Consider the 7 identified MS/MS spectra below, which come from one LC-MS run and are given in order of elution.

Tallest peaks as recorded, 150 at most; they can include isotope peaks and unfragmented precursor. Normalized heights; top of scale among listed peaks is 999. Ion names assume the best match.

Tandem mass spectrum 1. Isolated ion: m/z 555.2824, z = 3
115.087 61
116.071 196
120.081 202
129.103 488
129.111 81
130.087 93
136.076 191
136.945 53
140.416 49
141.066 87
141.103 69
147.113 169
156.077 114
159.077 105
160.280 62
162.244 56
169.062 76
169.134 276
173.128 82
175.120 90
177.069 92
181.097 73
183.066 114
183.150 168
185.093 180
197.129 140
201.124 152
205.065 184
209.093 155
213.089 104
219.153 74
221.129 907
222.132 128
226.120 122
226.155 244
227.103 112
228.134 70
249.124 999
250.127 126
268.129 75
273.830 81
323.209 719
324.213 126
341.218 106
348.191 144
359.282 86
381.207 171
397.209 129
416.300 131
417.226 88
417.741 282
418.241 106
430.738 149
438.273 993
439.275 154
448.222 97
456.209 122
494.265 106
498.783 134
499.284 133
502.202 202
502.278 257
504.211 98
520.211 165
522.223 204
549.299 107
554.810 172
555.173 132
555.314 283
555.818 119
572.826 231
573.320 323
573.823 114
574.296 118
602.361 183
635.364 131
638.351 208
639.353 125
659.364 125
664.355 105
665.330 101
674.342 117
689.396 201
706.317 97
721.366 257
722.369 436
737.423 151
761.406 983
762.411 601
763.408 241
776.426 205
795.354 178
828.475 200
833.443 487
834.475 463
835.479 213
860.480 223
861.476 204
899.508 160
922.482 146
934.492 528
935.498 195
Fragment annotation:
| m/z | ion |
|---|---|
| 129.103 | y1-H2O |
| 130.087 | y1-NH3 |
| 141.066 | b2-CH4SO |
| 147.113 | y1 |
| 177.069 | a2 |
| 205.065 | b2 |
| 416.300 | y3 |
| 417.226 | y8++ |
| 456.209 | b5-CH4SO |
| 502.202 | b5-H2O |
| 520.211 | b5 |
| 572.826 | y11++ |
| 602.361 | y5 |
| 664.355 | y13-NH3++ |
| 689.396 | y6 |
| 776.426 | y7 |
| 833.443 | y8 |
| 934.492 | y9 |
| 935.498 | y9 isotope |
ID: M(ox)GDISPLTGSSGEIRK 99%

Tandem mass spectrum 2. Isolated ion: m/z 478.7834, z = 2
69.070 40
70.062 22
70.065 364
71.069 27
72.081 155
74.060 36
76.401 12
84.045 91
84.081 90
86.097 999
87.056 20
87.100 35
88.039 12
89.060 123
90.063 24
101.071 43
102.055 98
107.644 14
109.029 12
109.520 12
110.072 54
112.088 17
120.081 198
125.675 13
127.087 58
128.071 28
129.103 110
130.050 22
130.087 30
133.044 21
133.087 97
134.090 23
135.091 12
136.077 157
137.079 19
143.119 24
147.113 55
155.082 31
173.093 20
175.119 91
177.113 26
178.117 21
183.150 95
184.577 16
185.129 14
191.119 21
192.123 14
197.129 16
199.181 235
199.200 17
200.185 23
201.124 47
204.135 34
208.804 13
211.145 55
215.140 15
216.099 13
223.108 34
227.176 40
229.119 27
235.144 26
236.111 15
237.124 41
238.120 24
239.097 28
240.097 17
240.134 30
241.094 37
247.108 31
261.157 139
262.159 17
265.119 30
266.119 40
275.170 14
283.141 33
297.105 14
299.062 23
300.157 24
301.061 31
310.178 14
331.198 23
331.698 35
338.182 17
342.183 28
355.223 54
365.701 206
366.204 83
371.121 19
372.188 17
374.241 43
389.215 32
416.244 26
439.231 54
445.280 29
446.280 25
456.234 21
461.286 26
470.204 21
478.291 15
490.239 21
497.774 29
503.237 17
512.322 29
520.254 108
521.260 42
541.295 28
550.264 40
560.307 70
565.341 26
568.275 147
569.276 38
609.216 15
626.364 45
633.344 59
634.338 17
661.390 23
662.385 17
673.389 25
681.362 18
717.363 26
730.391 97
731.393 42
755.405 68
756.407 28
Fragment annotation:
| m/z | ion |
|---|---|
| 70.065 | imm. P |
| 71.069 | imm. P isotope |
| 84.045 | imm. Q-NH3 |
| 84.081 | imm. K-NH3 |
| 86.097 | imm. L/I |
| 87.056 | imm. N |
| 87.100 | imm. L/I isotope |
| 101.071 | imm. Q |
| 129.103 | y1-H2O |
| 130.087 | y1-NH3 |
| 147.113 | y1 |
| 199.181 | a2 |
| 200.185 | a2 isotope |
| 227.176 | b2 |
| 275.170 | y2 |
| 342.183 | int. PLM |
| 365.701 | y6++ |
| 366.204 | y6++ isotope |
| 372.188 | y3-NH3 |
| 389.215 | y3 |
| 503.237 | y4-NH3 |
| 520.254 | y4 |
| 521.260 | y4 isotope |
| 633.344 | y5 |
| 730.391 | y6 |
| 731.393 | y6 isotope |
ID: LIPLMNQK 99%

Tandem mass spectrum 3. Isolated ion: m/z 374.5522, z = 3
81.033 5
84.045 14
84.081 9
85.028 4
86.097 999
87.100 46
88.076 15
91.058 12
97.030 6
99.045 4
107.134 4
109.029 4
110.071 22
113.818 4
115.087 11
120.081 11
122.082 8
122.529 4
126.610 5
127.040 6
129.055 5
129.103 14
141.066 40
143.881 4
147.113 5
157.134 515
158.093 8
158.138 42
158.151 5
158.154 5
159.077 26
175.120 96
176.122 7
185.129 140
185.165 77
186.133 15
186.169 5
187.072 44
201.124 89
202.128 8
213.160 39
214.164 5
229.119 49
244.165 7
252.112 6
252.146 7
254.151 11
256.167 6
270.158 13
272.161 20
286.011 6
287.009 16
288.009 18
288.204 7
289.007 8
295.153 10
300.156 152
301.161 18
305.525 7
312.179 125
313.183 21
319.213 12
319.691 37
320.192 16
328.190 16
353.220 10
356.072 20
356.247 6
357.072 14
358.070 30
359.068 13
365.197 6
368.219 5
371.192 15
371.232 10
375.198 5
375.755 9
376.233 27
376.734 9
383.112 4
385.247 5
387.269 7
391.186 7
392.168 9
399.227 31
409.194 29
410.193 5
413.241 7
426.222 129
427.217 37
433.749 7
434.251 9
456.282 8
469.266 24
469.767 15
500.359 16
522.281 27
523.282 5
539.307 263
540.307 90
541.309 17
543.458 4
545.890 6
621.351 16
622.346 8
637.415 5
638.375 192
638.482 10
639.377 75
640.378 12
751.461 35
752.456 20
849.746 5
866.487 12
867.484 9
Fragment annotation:
| m/z | ion |
|---|---|
| 86.097 | imm. L/I |
| 87.100 | imm. L/I isotope |
| 110.071 | imm. H |
| 157.134 | a2 |
| 158.093 | y1-NH3 |
| 158.138 | a2 isotope |
| 159.077 | int. AD-CO |
| 175.120 | y1 |
| 176.122 | y1 isotope |
| 185.129 | b2 |
| 185.165 | int. IV-CO |
| 186.133 | b2 isotope |
| 186.169 | int. IV-CO isotope |
| 187.072 | int. AD |
| 201.124 | int. DI-CO |
| 202.128 | int. DI-CO isotope |
| 213.160 | int. IV |
| 214.164 | int. IV isotope |
| 229.119 | int. DI |
| 252.112 | int. NH |
| 256.167 | b3 |
| 270.158 | y4++ |
| 295.153 | y2-NH3 |
| 300.156 | int. LAD |
| 301.161 | int. LAD isotope |
| 312.179 | y2 |
| 313.183 | y8+++ |
| 319.691 | y5++ |
| 320.192 | y5++ isotope |
| 328.190 | int. DIV |
| 365.197 | int. INH |
| 371.192 | b4 |
| 376.233 | y6++ |
| 376.734 | y6++ isotope |
| 399.227 | int. ADIV |
| 409.194 | y3-NH3 |
| 410.193 | y3-NH3 isotope |
| 413.241 | int. LADI |
| 426.222 | y3 |
| 433.749 | y7++ |
| 469.266 | y8++ |
| 469.767 | y8++ isotope |
| 522.281 | y4-NH3 |
| 523.282 | y4-NH3 isotope |
| 539.307 | y4 |
| 540.307 | y4 isotope |
| 541.309 | y4 2nd isotope |
| 621.351 | y5-NH3 |
| 638.375 | y5 |
| 639.377 | y5 isotope |
| 640.378 | y5 2nd isotope |
| 751.461 | y6 |
| 866.487 | y7 |
| 867.484 | y7 isotope |
ID: ALADIVINHR 99%

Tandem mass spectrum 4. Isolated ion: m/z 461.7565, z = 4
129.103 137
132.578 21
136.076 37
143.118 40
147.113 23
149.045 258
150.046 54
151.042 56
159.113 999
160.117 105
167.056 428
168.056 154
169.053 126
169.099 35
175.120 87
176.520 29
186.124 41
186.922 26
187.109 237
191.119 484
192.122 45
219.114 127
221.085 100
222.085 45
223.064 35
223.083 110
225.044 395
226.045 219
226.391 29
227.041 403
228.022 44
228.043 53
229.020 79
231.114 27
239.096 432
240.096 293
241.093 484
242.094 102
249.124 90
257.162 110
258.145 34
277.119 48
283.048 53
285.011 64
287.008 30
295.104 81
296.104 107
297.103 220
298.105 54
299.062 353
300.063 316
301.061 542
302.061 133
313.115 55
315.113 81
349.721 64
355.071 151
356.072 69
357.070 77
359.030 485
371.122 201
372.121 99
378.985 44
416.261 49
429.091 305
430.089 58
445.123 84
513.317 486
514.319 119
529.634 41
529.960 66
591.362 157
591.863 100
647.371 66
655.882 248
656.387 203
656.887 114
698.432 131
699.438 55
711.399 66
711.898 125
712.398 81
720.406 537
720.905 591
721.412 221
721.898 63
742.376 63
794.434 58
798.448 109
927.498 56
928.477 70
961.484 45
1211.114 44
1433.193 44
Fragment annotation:
| m/z | ion |
|---|---|
| 159.113 | a2 |
| 160.117 | a2 isotope |
| 169.099 | b2-H2O |
| 175.120 | y1 |
| 187.109 | b2 |
| 257.162 | y4++ |
| 258.145 | b3 |
| 349.721 | y6++ |
| 416.261 | y3 |
| 513.317 | y4 |
| 514.319 | y4 isotope |
| 529.634 | y13+++ |
| 591.362 | y10++ |
| 591.863 | y10++ isotope |
| 647.371 | y11-NH3++ |
| 655.882 | y11++ |
| 656.387 | y11++ isotope |
| 656.887 | y11++ 2nd isotope |
| 698.432 | y6 |
| 699.438 | y6 isotope |
| 711.399 | y12-H2O++ |
| 711.898 | y12-NH3++ |
| 712.398 | y12-NH3++ isotope |
| 720.406 | y12++ |
| 720.905 | y12++ isotope |
| 721.412 | y12++ 2nd isotope |
ID: SVAFEEIRVDGKPQLR 99%

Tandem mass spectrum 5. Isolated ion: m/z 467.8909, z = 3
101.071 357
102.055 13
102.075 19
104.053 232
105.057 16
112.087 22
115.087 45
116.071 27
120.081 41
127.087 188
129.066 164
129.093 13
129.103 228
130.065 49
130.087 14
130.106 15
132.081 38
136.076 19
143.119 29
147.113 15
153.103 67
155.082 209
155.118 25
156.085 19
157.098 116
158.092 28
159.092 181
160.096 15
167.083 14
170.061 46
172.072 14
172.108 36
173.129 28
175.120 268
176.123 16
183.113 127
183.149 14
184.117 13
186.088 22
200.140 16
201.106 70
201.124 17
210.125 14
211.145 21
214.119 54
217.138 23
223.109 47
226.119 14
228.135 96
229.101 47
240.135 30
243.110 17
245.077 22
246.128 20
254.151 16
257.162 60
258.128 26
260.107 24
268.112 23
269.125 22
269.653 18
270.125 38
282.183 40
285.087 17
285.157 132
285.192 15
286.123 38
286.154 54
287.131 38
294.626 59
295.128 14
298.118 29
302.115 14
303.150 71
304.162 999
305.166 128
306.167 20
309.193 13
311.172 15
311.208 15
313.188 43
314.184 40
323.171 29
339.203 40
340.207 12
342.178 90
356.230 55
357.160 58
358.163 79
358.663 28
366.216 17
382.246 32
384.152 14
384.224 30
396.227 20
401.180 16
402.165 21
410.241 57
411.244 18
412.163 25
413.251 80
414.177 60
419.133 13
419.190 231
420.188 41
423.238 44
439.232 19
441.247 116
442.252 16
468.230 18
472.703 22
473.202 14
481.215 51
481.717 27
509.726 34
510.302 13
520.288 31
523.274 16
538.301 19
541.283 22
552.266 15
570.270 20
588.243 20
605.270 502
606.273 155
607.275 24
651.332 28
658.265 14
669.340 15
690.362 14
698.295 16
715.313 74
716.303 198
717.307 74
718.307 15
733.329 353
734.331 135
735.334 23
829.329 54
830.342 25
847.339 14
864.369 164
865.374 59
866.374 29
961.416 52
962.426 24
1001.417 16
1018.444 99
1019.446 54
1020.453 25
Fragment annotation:
| m/z | ion |
|---|---|
| 101.071 | a2 |
| 102.055 | imm. E |
| 102.075 | a2 isotope |
| 104.053 | imm. M |
| 105.057 | imm. M isotope |
| 112.087 | imm. R-NH3 |
| 127.087 | int. GP-CO |
| 129.066 | b2 |
| 129.103 | int. VG-CO |
| 130.106 | int. VG-CO isotope |
| 155.082 | int. GP |
| 156.085 | int. GP isotope |
| 157.098 | int. VG |
| 158.092 | y1-NH3 |
| 159.092 | imm. W |
| 160.096 | imm. W isotope |
| 175.120 | y1 |
| 176.123 | y1 isotope |
| 200.140 | a3 |
| 201.106 | int. PM-CO |
| 210.125 | b3-H2O |
| 214.119 | int. GVG |
| 228.135 | b3 |
| 229.101 | int. PM |
| 245.077 | int. DE |
| 254.151 | int. VGP |
| 257.162 | a4 |
| 260.107 | int. MQ |
| 285.157 | b4 |
| 286.123 | int. GPM |
| 286.154 | y2-H2O |
| 294.626 | y4-NH3++ |
| 295.128 | y4-NH3++ isotope |
| 302.115 | int. WD |
| 304.162 | y2 |
| 305.166 | y2 isotope |
| 306.167 | y2 2nd isotope |
| 311.172 | int. GVGP |
| 313.188 | int. VGVG |
| 356.230 | a5 |
| 357.160 | int. PMQ |
| 358.163 | y5-H2O++ |
| 358.663 | y5-H2O++ isotope |
| 366.216 | b5-H2O |
| 384.224 | b5 |
| 401.180 | y3-H2O |
| 402.165 | y3-NH3 |
| 413.251 | a6 |
| 419.190 | y3 |
| 423.238 | b6-H2O |
| 441.247 | b6 |
| 442.252 | b6 isotope |
| 472.703 | y7-NH3++ |
| 473.202 | y7-NH3++ isotope |
| 481.215 | y7++ |
| 481.717 | y7++ isotope |
| 509.726 | y8++ |
| 510.302 | a7 |
| 520.288 | b7-H2O |
| 538.301 | b7 |
| 588.243 | y4-NH3 |
| 605.270 | y4 |
| 606.273 | y4 isotope |
| 607.275 | y4 2nd isotope |
| 651.332 | b8-H2O |
| 658.265 | int. PMQWD |
| 669.340 | b8 |
| 715.313 | y5-H2O |
| 716.303 | y5-NH3 |
| 717.307 | y5-NH3 isotope |
| 718.307 | y5-NH3 2nd isotope |
| 733.329 | y5 |
| 734.331 | y5 isotope |
| 735.334 | y5 2nd isotope |
| 847.339 | y6-NH3 |
| 864.369 | y6 |
| 865.374 | y6 isotope |
| 866.374 | y6 2nd isotope |
| 961.416 | y7 |
| 962.426 | y7 isotope |
| 1001.417 | y8-NH3 |
| 1018.444 | y8 |
| 1019.446 | y8 isotope |
| 1020.453 | y8 2nd isotope |
ID: GAVGVGPMQWDER 99%

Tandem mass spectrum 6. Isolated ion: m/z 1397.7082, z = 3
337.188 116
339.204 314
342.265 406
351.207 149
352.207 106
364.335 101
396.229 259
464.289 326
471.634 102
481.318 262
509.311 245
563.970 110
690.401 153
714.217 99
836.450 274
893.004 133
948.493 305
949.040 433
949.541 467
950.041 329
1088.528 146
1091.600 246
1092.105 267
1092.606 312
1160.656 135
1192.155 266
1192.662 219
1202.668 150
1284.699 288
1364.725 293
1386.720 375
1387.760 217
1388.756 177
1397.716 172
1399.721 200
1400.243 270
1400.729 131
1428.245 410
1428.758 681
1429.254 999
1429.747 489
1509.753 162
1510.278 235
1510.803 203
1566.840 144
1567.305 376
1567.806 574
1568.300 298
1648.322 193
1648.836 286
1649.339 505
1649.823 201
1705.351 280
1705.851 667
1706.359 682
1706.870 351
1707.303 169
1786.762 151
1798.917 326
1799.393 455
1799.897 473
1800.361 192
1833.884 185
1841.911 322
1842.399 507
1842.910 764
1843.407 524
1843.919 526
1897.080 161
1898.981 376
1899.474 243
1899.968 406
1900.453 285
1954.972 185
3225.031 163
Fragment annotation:
| m/z | ion |
|---|---|
| 337.188 | y6-NH3++ |
| 339.204 | int. PIQ |
| 396.229 | b4 |
| 481.318 | a5 |
| 509.311 | b5 |
| 690.401 | y6 |
| 948.493 | y9 |
| 949.040 | y17++ |
| 949.541 | y17++ isotope |
| 950.041 | y17++ 2nd isotope |
| 1091.600 | y20++ |
| 1092.105 | y20++ isotope |
| 1092.606 | y20++ 2nd isotope |
| 1160.656 | y11 |
| 1386.720 | y13 |
| 1397.716 | precursor+++ |
| 1399.721 | y26++ |
| 1428.245 | y27++ |
| 1428.758 | y27++ isotope |
| 1429.254 | y27++ 2nd isotope |
| 1429.747 | y27++ 3rd isotope |
| 1509.753 | y28++ |
| 1648.322 | y30++ |
| 1648.836 | y30++ isotope |
| 1649.339 | y30++ 2nd isotope |
| 1705.351 | y31++ |
| 1705.851 | y31++ isotope |
| 1706.359 | y31++ 2nd isotope |
| 1706.870 | y31++ 3rd isotope |
| 1841.911 | y33++ |
| 1842.399 | y33++ isotope |
| 1842.910 | y33++ 2nd isotope |
| 1843.407 | y33++ 3rd isotope |
| 1897.080 | y17 |
ID: GPIQLSWNYNYGAC(cam)GQSLGLDLLRQPELVGSNPTVAFR 90%

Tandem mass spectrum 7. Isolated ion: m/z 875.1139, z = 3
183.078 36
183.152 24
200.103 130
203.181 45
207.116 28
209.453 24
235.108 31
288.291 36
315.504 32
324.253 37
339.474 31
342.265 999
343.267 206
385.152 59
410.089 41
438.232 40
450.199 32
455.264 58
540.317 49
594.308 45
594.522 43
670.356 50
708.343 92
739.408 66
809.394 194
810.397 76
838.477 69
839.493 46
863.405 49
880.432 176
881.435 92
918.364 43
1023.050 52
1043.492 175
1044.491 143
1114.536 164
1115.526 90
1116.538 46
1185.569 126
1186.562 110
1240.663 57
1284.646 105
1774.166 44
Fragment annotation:
| m/z | ion |
|---|---|
| 183.078 | b2-NH3 |
| 200.103 | b2 |
| 207.116 | int. AY-CO |
| 235.108 | int. AY |
| 438.232 | b5-NH3 |
| 450.199 | int. YATN |
| 455.264 | b5 |
| 594.308 | y5 |
| 708.343 | y6 |
| 739.408 | b8 |
| 809.394 | y7 |
| 810.397 | y7 isotope |
| 838.477 | b9 |
| 863.405 | y8-NH3 |
| 880.432 | y8 |
| 881.435 | y8 isotope |
| 1043.492 | y9 |
| 1044.491 | y9 isotope |
| 1114.536 | y10 |
| 1185.569 | y11 |
| 1186.562 | y11 isotope |
| 1284.646 | y12 |
ID: AQVGVANVVWDTVVAAYATNYANAR 99%

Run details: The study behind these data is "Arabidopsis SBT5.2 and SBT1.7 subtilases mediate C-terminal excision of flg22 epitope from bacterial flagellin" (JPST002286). Recorded for this sample: organism: Arabidopsis thaliana; strain: Columbia; material: submerged culture medium; genotype: wild type; medium: B5 liquid medium with 1% sucrose; extract: Lys-C/trypsin digest. The protein sample was treated with trypsin for digestion. Instrument: Q Exactive (fragmentation by HCD).